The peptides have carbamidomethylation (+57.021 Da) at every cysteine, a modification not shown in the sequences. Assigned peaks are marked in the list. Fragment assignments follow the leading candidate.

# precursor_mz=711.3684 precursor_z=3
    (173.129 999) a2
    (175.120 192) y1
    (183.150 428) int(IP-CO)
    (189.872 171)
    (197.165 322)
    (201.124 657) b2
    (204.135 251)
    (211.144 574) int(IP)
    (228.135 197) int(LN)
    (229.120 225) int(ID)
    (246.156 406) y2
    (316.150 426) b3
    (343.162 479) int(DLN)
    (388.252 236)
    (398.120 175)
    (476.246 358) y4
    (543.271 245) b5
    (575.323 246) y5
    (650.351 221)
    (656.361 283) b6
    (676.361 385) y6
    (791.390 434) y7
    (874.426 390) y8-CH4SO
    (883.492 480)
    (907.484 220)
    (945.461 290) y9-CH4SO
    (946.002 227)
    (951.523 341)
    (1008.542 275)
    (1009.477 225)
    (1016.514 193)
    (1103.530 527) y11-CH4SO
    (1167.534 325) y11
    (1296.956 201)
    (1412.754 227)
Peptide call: SIDLNIPLVSAAM[Oxidation]DTVTEAR
How sure: 99%
Also possible: -
Modifications: oxidation on M13
Chemical formula: C90H154N24O33S
Theoretical neutral mass: 2131.0831 Da
Mass error: +0.1 ppm
Share of listed intensity explained: 68%
Backbone bonds with an ion: 11 of 19
Precursor neutral mass: 2131.083 Da
Residues whose order the peaks leave open: S1-I2, L4-N5, P7-V9, S10-M13, T17-E18

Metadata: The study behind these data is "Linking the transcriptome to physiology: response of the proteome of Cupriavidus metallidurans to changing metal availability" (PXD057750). This one is from Cupriavidus metallidurans CH34. Experimental condition: medium: Tris-buffered mineral salt medium with sodium gluconate. The proteins were cleaved with trypsin. Recorded with HCD fragmentation (instrument: Orbitrap Exploris 480).